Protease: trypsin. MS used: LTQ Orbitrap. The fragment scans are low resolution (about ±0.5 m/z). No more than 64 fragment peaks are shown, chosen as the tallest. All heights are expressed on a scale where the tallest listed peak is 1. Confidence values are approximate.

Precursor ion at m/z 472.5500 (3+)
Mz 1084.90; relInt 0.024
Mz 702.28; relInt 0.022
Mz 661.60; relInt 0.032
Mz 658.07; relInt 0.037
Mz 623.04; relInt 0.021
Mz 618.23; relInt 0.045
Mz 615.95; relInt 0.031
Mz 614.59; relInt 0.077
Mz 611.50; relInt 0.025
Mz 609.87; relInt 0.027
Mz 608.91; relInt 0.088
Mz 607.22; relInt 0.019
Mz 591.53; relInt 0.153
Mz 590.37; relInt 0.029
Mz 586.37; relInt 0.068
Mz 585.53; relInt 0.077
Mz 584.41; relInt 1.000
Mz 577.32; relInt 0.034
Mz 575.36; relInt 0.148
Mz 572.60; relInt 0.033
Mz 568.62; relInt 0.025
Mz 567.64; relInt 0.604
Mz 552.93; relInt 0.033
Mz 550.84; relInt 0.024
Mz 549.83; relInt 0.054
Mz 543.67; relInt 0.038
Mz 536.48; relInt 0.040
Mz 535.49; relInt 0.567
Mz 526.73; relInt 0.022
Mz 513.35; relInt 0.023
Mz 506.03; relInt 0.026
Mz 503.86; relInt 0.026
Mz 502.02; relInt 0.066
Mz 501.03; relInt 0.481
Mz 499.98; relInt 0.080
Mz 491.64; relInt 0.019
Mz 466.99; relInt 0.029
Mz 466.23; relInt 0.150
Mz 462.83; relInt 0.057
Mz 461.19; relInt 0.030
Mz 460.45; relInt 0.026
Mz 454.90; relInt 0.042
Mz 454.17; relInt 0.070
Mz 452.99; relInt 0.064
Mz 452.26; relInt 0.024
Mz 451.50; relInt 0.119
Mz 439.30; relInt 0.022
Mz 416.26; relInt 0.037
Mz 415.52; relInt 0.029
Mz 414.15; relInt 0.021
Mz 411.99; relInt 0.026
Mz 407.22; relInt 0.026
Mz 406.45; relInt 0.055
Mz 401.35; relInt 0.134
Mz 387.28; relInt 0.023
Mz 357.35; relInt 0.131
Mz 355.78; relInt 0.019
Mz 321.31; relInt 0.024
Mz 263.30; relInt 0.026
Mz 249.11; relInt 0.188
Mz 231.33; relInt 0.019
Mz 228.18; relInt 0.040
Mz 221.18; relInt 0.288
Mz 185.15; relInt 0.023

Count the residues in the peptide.
11 residues.

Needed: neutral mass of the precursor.
The calculation (m/z − 1.00728) × 3 returns 1414.628 Da.

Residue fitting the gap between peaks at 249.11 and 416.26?
The residue mass of serine (S) with phosphorylation is 167.00, which matches the gap of 167.15.

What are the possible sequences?
#1 TFS[Phospho]PERPLNM[Oxidation]K [0.99]

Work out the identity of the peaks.
618.23 = y5, 501.03 = y8(2+), 584.41 = y9(2+), 249.11 = b2, 416.26 = b3, 535.49 = y9-H3PO4(2+), 575.36 = y9-H2O(2+), 357.35 = y9-H3PO4(3+), 608.91 = y10-H3PO4(2+), 221.18 = a2